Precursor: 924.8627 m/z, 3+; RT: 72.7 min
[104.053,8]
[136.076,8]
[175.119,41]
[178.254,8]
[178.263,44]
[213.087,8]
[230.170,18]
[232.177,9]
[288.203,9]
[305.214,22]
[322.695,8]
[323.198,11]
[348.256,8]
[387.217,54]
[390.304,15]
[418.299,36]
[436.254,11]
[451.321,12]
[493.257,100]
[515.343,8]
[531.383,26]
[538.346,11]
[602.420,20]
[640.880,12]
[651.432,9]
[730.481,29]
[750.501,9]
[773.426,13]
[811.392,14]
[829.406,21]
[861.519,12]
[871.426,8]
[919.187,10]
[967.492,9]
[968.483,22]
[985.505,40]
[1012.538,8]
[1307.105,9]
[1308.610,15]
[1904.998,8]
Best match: [+304.2071]-MK[+304.2071]PISDQEENELVILHLR
Estimated confidence: 0.90
Also possible: nothing close
Mods: a TMTpro tag on the N-terminus and a TMTpro tag on K2; Formula: C110[13C]14H208N28[15N]4O36S; Precursor mass error: +5.8 ppm; Bonds covered: 8 of 17; Protein: TBC1 domain family member 4 (Tbc1d4, Q8BYJ6); Species: Mus musculus; Observed mass: 2771.566 Da; Residues whose order the peaks leave open: P3-D6, Q7-L12, L15-H16
Peaks accounted for:
[104.053,8] [M immonium]
[136.076,8] [n/a]
[175.119,41] [y1]
[178.254,8] [n/a]
[178.263,44] [n/a]
[213.087,8] [n/a]
[230.170,18] [n/a]
[232.177,9] [n/a]
[288.203,9] [y2]
[305.214,22] [tag ion]
[322.695,8] [n/a]
[323.198,11] [n/a]
[348.256,8] [n/a]
[387.217,54] [n/a]
[390.304,15] [n/a]
[418.299,36] [n/a]
[436.254,11] [b1]
[451.321,12] [n/a]
[493.257,100] [n/a]
[515.343,8] [n/a]
[531.383,26] [n/a]
[538.346,11] [y4]
[602.420,20] [n/a]
[640.880,12] [b6²⁺]
[651.432,9] [y5]
[730.481,29] [n/a]
[750.501,9] [y6]
[773.426,13] [n/a]
[811.392,14] [n/a]
[829.406,21] [n/a]
[861.519,12] [n/a]
[871.426,8] [n/a]
[919.187,10] [precursor-NH3³⁺]
[967.492,9] [n/a]
[968.483,22] [n/a]
[985.505,40] [n/a]
[1012.538,8] [n/a]
[1307.105,9] [n/a]
[1308.610,15] [n/a]
[1904.998,8] [y16]
Likely interfering peptide: [+304.2071]-ILAQMTGTEYMQDPDEEALRR/3 at m/z 924.46, with 515.343 -> y4, 531.383 -> b2, 602.420 -> b3, 730.481 -> b4, 773.426 -> y6, 861.519 -> b5, 985.505 -> y8

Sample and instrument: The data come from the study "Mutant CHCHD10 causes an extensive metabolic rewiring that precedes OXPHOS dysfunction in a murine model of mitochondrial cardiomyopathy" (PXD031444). Organism of origin: Mus musculus. The sample: material: heart. The peptides come from proteins digested with trypsin. For these measurements the instrument was Orbitrap Fusion Lumos and fragmentation was done by HCD.